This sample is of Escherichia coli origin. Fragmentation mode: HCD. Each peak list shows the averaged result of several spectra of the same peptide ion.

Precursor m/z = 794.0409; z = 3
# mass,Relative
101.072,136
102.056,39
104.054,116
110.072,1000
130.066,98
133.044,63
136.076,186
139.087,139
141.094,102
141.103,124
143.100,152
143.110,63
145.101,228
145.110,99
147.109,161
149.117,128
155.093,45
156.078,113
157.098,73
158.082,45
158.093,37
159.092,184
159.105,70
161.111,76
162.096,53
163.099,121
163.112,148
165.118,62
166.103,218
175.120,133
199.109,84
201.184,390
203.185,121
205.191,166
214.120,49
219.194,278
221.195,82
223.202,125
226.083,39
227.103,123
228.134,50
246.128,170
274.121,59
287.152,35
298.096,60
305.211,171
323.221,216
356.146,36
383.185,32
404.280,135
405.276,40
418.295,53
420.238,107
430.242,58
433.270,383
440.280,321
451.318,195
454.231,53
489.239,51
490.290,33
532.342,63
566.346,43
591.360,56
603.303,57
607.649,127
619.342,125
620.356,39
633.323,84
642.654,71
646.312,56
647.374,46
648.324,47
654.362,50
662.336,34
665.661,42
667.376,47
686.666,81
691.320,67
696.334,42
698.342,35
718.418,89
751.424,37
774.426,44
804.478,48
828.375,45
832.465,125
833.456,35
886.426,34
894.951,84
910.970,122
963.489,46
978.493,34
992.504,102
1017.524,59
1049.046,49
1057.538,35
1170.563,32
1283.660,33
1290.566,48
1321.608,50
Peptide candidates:
* (+304.21)-WYHEGLDAFEHTC(+57.02)PTGR (secure)
Mods: an iTRAQ 8-plex tag on the N-terminus and carbamidomethylation on C13
Molecular formula: C99[13C]7H150N29[15N]O31S
Calculated monoisotopic mass: 2379.1009 Da
Matched intensity: 21%
Source protein: RNA polymerase-associated protein RapA (rapA, P60240)
Position in protein: 624-640
Taxon: Escherichia coli
Stretches of unproven order: W1-Y2, H3-G5, A8-E10, T12-C13, P14-G16
Matched peaks:
102.056 → imm. E
110.072 → imm. H
133.044 → imm. C(cam)
136.076 → imm. Y
158.093 → y1-NH3+
159.092 → imm. W
175.120 → y1+
305.211 → whole tag
430.242 → y4+
489.239 → b5++
603.303 → b7++
654.362 → b2+
691.320 → y6+
828.375 → y7+
1290.566 → y11+